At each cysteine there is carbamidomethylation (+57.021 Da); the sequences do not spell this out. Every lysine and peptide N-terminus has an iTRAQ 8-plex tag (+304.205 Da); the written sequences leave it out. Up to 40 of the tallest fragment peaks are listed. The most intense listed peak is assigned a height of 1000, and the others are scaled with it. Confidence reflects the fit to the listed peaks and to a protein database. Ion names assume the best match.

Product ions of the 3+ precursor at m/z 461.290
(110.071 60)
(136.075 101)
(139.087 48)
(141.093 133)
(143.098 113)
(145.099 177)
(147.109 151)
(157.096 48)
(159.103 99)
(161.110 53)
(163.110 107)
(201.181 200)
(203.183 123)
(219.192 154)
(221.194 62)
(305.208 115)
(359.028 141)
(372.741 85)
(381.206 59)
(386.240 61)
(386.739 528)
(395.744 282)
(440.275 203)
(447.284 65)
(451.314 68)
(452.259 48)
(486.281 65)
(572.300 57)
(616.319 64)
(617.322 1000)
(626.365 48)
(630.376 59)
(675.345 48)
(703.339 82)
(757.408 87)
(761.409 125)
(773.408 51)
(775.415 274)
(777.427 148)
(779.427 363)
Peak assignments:
451.31 y1
Best hit: NVAAGITK
Confidence in the match: low

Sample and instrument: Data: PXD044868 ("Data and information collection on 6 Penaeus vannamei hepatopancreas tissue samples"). The sample analysed here came from Penaeus vannamei. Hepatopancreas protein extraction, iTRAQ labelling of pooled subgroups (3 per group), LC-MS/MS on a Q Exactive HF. The sample: material: hepatopancreas; treatment: white spot syndrome virus infection; time: 12 h post infection. Digestion was done with trypsin. The instrument in this experiment was Q Exactive HF.